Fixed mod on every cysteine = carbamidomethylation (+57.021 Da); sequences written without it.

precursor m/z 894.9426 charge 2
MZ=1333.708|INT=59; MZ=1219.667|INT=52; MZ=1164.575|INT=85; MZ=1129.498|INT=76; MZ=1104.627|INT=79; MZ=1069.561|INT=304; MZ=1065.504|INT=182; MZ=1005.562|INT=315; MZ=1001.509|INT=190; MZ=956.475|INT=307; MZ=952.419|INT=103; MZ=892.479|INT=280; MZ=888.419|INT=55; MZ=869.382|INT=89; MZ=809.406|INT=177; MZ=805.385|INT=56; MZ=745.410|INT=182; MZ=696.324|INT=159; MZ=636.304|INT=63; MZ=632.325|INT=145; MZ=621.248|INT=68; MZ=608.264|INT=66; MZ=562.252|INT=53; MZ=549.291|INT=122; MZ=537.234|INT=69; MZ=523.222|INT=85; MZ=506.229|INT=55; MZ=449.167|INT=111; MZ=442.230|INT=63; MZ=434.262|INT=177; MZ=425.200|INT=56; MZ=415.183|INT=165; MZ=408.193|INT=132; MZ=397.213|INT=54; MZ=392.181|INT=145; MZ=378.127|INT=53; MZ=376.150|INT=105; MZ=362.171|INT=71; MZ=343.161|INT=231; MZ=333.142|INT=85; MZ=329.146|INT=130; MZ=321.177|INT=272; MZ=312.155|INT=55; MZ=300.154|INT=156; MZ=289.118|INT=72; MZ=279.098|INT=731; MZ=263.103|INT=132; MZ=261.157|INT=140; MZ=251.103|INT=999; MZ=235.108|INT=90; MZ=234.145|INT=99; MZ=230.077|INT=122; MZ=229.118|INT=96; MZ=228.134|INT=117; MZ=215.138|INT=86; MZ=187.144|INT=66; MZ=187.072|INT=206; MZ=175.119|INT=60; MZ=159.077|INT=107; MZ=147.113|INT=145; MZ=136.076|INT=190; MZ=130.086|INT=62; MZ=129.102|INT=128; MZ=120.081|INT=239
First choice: DYLNDVLFLM(+15.99)DLSSK
Certainty: very high
Modifications: oxidation on M10; Theoretical neutral mass: 1787.8652 Da; Share of listed intensity explained: 68%; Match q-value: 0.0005; Neutral mass: 1787.871 Da
Labelled peaks: 120.081 [imm(F)] | 129.102 [y1-H2O] | 130.086 [y1-NH3] | 136.076 [imm(Y)] | 147.113 [y1] | 228.134 [LN internal] | 229.118 [DL internal] | 230.077 [ND internal] | 234.145 [y2] | 251.103 [a2] | 279.098 [b2] | 321.177 [y3] | 329.146 [NDV internal] | 343.161 [LND internal] | 392.181 [b3] | 408.193 [FLM(+15.99) internal] | 434.262 [y4] | 442.230 [LNDV internal] | 506.229 [b4] | 523.222 [FLM(+15.99)D internal] | 549.291 [y5] | 621.248 [b5] | 632.325 [y6-CH4SO] | 696.324 [y6] | 745.410 [y7-CH4SO] | 809.406 [y7] | 892.479 [y8-CH4SO] | 956.475 [y8] | 1005.562 [y9-CH4SO] | 1069.561 [y9] | 1104.627 [y10-CH4SO] | 1333.708 [y12-CH4SO]

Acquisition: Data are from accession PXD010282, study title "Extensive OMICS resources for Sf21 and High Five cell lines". Species listed for the study: Spodoptera frugiperda and Trichoplusia ni. Protein digestion was performed with trypsin. Multiply charged fragments may be listed at their singly charged m/z, since the data were charge-deconvoluted.